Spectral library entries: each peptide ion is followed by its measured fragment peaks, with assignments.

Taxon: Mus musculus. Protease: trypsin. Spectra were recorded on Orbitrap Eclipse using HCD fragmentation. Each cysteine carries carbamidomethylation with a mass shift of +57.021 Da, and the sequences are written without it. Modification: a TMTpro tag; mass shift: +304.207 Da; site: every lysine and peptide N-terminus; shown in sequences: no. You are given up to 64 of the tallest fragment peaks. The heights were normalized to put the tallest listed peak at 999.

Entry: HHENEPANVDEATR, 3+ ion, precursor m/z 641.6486
110.071	552	H immonium
141.102	44	PA-CO internal
158.092	46	y1-NH3
169.097	37	PA internal
175.119	155	y1
181.599	121	?
181.606	158	?
226.082	44	EN-H2O internal
244.093	53	EN internal
245.076	42	DE internal
249.098	49	HE-H2O internal
267.109	93	HE internal
275.125	45	?
276.172	227	?
283.140	153	PAN internal
290.170	207	b2(2+)
305.214	45	whole tag
316.114	45	DEA internal
340.694	41	?
347.204	119	y3
354.213	51	?
354.691	230	b3(2+)
381.151	57	HEN internal
389.201	35	?
397.715	79	?
403.200	40	b4-NH3(2+)
411.713	319	b4(2+)
414.279	240	a1
442.273	999	b1
458.237	37	y4-H2O
462.236	85	?
467.229	54	b5-H2O(2+)
467.721	67	b5-NH3(2+)
476.246	297	y4
497.235	72	PANVD internal
510.194	96	HENE internal
524.759	51	b6(2+)
551.337	93	a2
579.332	126	b2
591.273	240	y5
617.301	90	b8(2+)
626.279	34	PANVDE internal
690.342	107	y6
700.325	59	?
708.373	43	b3
724.347	39	b10(2+)
741.336	36	y13(2+)
787.358	106	y7-NH3
804.384	302	y7
822.417	70	b4
875.421	304	y8
923.462	34	a5
951.459	66	b5
954.465	36	y9-H2O
955.447	49	y9-NH3
972.474	947	y9
1083.505	109	y10-H2O
1101.517	114	y10
1198.530	62	y11-NH3
1215.558	247	y11
1326.595	66	y12-H2O
1327.575	61	y12-NH3
1344.603	166	y12
1481.661	49	y13
Posterior probability: 0.99

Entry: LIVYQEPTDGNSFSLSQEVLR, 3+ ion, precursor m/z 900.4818
110.071	79	?
120.081	105	F immonium
136.076	519	Y immonium
155.082	46	?
171.113	60	PT-CO internal
175.119	235	y1
181.097	108	PT-H2O internal
181.600	999	?
181.606	100	?
199.108	65	PT internal
216.098	48	SQ internal
230.171	103	?
238.082	53	?
240.098	59	?
241.082	52	?
288.203	69	y2
290.667	45	?
292.129	130	YQ internal
296.124	59	PTD-H2O internal
305.214	126	whole tag
308.715	45	?
314.135	88	PTD internal
387.271	98	y3
390.304	209	a1
400.929	44	?
418.299	660	b1
451.320	147	?
451.458	45	?
454.239	49	?
454.441	46	?
473.046	46	?
503.388	108	a2
516.314	89	y4
531.383	907	b2
550.389	47	?
602.459	50	a3
626.364	50	y5-H2O
630.452	986	b3
684.977	46	?
731.405	217	y6
793.515	310	b4
810.543	56	?
844.488	113	y7
914.506	58	?
921.573	237	b5
926.881	45	?
931.521	389	y8
959.830	60	?
1021.642	52	?
1050.615	165	b6
1078.588	232	y9
1165.620	160	y10
1279.663	83	y11
1319.670	59	y12-NH3
1336.684	137	y12
1337.689	175	y12 13C
1436.944	47	?
1451.716	57	y13
1536.018	50	?
1552.759	59	y14
1632.807	69	?
1649.813	147	y15
1946.152	56	?
1946.388	47	?
Posterior probability: 0.99

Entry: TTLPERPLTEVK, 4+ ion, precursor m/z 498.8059
110.071	75	?
120.081	60	?
181.603	180	?
230.170	93	?
283.177	48	?
289.162	154	?
305.215	177	whole tag
308.211	109	?
323.225	44	?
362.236	44	?
366.178	42	?
383.204	87	PER internal
388.252	66	?
388.288	66	?
404.283	78	?
406.262	186	b1
418.299	171	?
450.318	51	?
451.320	999	y1
463.284	93	?
479.315	80	a2
487.320	44	?
489.300	325	b2-H2O
501.799	58	b6(2+)
505.237	142	?
505.331	52	?
506.308	42	?
507.310	707	b2
531.383	163	?
550.389	201	y2
592.399	54	a3
593.342	42	PERPL internal
606.868	44	b8(2+)
618.321	178	?
620.395	189	b3
634.374	126	?
638.384	64	y8(2+)
643.395	45	?
644.467	82	?
648.386	159	b9-H2O(2+)
652.396	76	?
657.392	86	b9(2+)
676.378	82	?
677.904	85	y9-H2O(2+)
679.432	51	y3
686.408	50	?
686.910	799	y9(2+)
694.388	42	PERPLT internal
699.900	61	?
707.916	335	?
721.913	422	b10(2+)
723.433	73	?
731.405	48	?
763.417	303	?
772.526	53	?
795.437	72	?
823.432	151	?
876.501	70	?
990.617	64	y6
1211.676	58	?
1212.677	88	?
1215.687	58	?
1216.691	89	?
1217.694	96	?
Posterior probability: 0.99

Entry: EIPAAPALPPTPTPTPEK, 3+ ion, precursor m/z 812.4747
141.102	58	PA-CO internal
148.760	42	?
148.765	52	?
169.097	111	PA internal
171.113	75	PT-CO internal
181.097	36	PT-H2O internal
181.602	46	?
195.113	45	PP internal
199.108	125	PT internal
230.170	41	?
240.134	44	PAA internal
252.134	51	?
278.150	37	PPT-H2O internal
296.161	171	PPT internal
305.215	42	whole tag
322.701	57	?
339.212	178	y3(2+)
356.161	37	?
358.219	65	?
393.738	97	?
408.225	36	PAAPA internal
434.257	402	b1
438.262	49	y5(2+)
442.264	34	?
451.320	178	y1
466.266	38	?
494.261	80	PPTPT internal
519.346	92	a2
537.312	60	y7(2+)
546.339	35	?
547.341	708	b2
578.831	41	y8-H2O(2+)
580.363	53	y2
644.394	43	b3
662.876	79	?
675.883	84	y10-H2O(2+)
677.416	595	y3
684.889	870	y10(2+)
687.437	53	a4
692.362	44	?
715.431	378	b4
734.437	70	?
758.474	70	a5
778.464	67	y4
785.467	50	?
786.469	999	b5
875.516	357	y5
905.491	56	?
926.564	47	a7
954.558	337	b7
976.564	54	y6
1039.648	66	a8
1067.642	235	b8
1073.616	250	y7
1089.558	42	?
1090.561	47	?
1174.664	56	y8
1207.634	40	?
1208.632	64	?
1211.644	42	?
1212.649	46	?
1213.653	61	?
1271.717	94	y9
1368.770	249	y10
Posterior probability: 0.99

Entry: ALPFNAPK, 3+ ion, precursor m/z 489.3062
110.071	16	?
120.081	11	F immonium
141.066	16	?
141.102	10	?
158.093	49	NA-CO internal
175.119	24	?
181.600	22	?
186.087	22	NA internal
217.134	80	PF-CO internal
230.170	62	?
232.177	11	?
233.180	19	?
245.128	59	PF internal
262.119	19	FN internal
274.189	14	?
274.690	364	y2(2+)
293.698	72	?
304.231	10	?
305.215	96	whole tag
314.150	26	?
331.177	12	?
344.193	12	?
348.257	120	a1
359.172	239	PFN internal
375.249	24	?
376.252	991	b1
385.188	38	?
388.288	57	?
418.299	23	?
430.209	33	PFNA internal
450.318	19	?
451.320	570	y1
459.772	44	?
461.304	14	?
461.341	186	a2
471.268	18	?
472.253	18	LPFN internal
547.371	36	?
548.373	999	y2
586.389	39	b3
619.411	63	y3
654.427	12	?
705.463	130	a4
716.427	28	y4-NH3
733.457	445	b4
819.506	19	a5
847.501	110	b5
863.495	19	y5-NH3
890.543	11	a6
918.538	30	b6
Posterior probability: 0.99

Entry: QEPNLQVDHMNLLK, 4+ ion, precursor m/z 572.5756
110.071	134	H immonium
167.082	42	?
181.599	42	?
209.092	33	?
212.103	168	PN internal
225.098	38	DH-CO internal
230.170	63	?
253.093	91	DH internal
269.107	36	HM internal
280.166	39	?
298.672	42	?
305.215	176	whole tag
322.241	63	?
325.187	78	PNL internal
352.162	79	VDH internal
383.150	39	HMN internal
384.134	41	DHM internal
388.288	44	?
405.279	77	a1
433.273	605	b1
435.199	39	?
436.219	51	?
443.752	42	?
450.317	46	?
451.320	999	y1
463.194	60	?
498.177	55	DHMN internal
530.320	57	y6(2+)
534.321	143	a2
562.316	954	b2
564.405	456	y2
597.246	55	?
611.261	57	?
637.367	44	y8(2+)
669.361	44	?
674.846	47	b9-NH3(2+)
677.489	124	y3
683.358	87	b9(2+)
692.391	56	y9-H2O(2+)
692.886	100	y9-NH3(2+)
701.396	40	y9(2+)
708.278	47	?
710.329	39	?
725.304	39	?
745.417	50	a4
748.878	43	b10(2+)
755.402	33	b4-H2O
756.387	75	b4-NH3
757.938	43	y10(2+)
773.412	404	b4
783.390	41	?
791.531	197	y4
791.903	40	?
792.404	46	?
797.388	87	b11-NH3(2+)
805.900	170	b11(2+)
838.388	54	?
862.442	36	b12(2+)
862.944	45	b12(2+) 13C
886.495	60	b5
922.572	111	y5
1014.553	33	b6
1113.621	33	b7
1228.648	89	b8
Posterior probability: 0.99